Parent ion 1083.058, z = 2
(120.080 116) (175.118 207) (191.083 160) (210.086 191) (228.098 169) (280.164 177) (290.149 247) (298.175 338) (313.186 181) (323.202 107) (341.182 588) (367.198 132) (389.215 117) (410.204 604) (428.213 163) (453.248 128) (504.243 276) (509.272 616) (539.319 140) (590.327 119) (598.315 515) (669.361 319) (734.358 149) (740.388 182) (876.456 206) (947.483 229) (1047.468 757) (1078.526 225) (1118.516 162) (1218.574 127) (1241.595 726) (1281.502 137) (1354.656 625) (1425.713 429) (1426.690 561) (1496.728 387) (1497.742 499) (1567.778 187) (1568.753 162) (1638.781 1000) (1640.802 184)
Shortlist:
1) (carb)-SPISVAAAAIYMASQASAEKR, 0.90
Elemental formula: C92H153N27O31S; Theoretical neutral mass: 2164.0947 Da; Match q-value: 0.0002; Source protein: Transcription initiation factor IIB (GTF2B, Q00403); Organism: Homo sapiens; Neutral mass: 2164.101 Da; Order taken from the database: S1-P2, V5-A6, S14-A16, S17-K20
Matched peaks: 175.118 y1, 590.327 y5, 876.456 y8, 947.483 y9, 1078.526 y10, 1241.595 y11, 1354.656 y12, 1425.713 y13, 1496.728 y14, 1567.778 y15, 228.098 b2, 341.182 b3, 428.213 b4, 598.315 b6, 669.361 b7, 740.388 b8, 210.086 b2-H2O, 410.204 b4-H2O, 509.272 b5-H2O, 313.186 a3, 280.164 int PIS-H2O, 298.175 int PIS, 539.319 int PISVAA, 1497.742 y14 isotope

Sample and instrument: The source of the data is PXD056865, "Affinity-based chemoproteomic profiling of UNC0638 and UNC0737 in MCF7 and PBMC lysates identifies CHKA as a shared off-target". Sample species: Homo sapiens. Proteins were digested with trypsin. Spectrometer: Q Exactive. Note that fragments of known charge are reported as if singly charged.